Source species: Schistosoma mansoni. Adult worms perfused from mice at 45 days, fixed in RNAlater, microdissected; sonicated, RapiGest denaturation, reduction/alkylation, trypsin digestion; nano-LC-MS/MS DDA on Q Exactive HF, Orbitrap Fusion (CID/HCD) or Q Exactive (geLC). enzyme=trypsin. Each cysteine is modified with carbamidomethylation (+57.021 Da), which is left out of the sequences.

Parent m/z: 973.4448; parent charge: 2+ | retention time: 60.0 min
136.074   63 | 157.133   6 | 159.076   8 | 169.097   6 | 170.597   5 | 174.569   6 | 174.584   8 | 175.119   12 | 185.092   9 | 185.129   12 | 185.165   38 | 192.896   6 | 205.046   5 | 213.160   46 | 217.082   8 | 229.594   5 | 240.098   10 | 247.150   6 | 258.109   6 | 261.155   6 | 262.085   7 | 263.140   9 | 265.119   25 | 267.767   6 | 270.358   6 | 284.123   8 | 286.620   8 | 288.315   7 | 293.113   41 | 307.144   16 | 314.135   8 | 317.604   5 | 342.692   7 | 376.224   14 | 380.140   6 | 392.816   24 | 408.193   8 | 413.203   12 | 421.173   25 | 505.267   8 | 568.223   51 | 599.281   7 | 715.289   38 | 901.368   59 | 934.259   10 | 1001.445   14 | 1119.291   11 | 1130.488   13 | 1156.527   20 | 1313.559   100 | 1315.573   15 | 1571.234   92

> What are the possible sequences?
LVYEQPSEVWFCTCK
Estimated confidence: secure

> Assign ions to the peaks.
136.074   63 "imm. Y" | 157.133   6 "none" | 159.076   8 "none" | 169.097   6 "none" | 170.597   5 "none" | 174.569   6 "none" | 174.584   8 "none" | 175.119   12 "none" | 185.092   9 "int(PS)" | 185.129   12 "none" | 185.165   38 "a2" | 192.896   6 "none" | 205.046   5 "none" | 213.160   46 "b2" | 217.082   8 "int(SE)" | 229.594   5 "none" | 240.098   10 "int(EQ-18)" | 247.150   6 "none" | 258.109   6 "int(EQ)" | 261.155   6 "none" | 262.085   7 "int(CT)" | 263.140   9 "int(VY)" | 265.119   25 "int(YE-28)" | 267.767   6 "none" | 270.358   6 "none" | 284.123   8 "none" | 286.620   8 "none" | 288.315   7 "none" | 293.113   41 "int(YE)" | 307.144   16 "y2" | 314.135   8 "int(PSE)" | 317.604   5 "none" | 342.692   7 "none" | 376.224   14 "b3" | 380.140   6 "none" | 392.816   24 "none" | 408.193   8 "y3" | 413.203   12 "int(PSEV)" | 421.173   25 "int(YEQ)" | 505.267   8 "b4" | 568.223   51 "y4" | 599.281   7 "int(PSEVW)" | 715.289   38 "y5" | 901.368   59 "y6" | 934.259   10 "none" | 1001.445   14 "none" | 1119.291   11 "none" | 1130.488   13 "none" | 1156.527   20 "none" | 1313.559   100 "y10" | 1315.573   15 "none" | 1571.234   92 "none"

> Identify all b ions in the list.
b2, b3 and b4.

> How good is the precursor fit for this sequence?
Error 0.0 ppm vs. calculated m/z 973.4448.

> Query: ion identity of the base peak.
At m/z 1313.559 the ion is y10, which denotes the last 10 residues (PSEVWFCTCK), charge 1+.